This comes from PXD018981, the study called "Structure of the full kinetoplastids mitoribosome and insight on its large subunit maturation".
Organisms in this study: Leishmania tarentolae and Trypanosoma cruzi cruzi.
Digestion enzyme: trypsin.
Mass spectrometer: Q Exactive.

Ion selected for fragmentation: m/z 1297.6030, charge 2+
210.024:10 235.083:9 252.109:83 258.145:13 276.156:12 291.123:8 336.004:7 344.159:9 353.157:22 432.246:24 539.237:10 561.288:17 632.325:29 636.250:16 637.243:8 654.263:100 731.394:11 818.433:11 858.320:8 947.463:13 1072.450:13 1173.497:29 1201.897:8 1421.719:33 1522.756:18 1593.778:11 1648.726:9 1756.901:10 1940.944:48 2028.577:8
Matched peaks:
* 235.083 = b2-17
* 252.109 = b2
* 258.145 = y2-18
* 276.156 = y2
* 353.157 = b3
* 432.246 = y4
* 539.237 = b4
* 561.288 = y5
* 632.325 = y6
* 636.250 = b5-18
* 637.243 = b5-17
* 654.263 = b5
* 731.394 = y7
* 818.433 = y8
* 947.463 = y9
* 1072.450 = b9
* 1173.497 = b10
* 1421.719 = y13
* 1522.756 = y14
* 1940.944 = y18
Top candidate: HNTWDPSYATPYTLESVAEGVEK
Confidence in the match: 99%
Modifications: none
Error: -2.2 ppm
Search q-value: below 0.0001
Protein: Enoyl-CoA hydratase/isomerase domain-containing protein (LtaPh_3633800, A0A640KUU3)
Protein positions: 553-575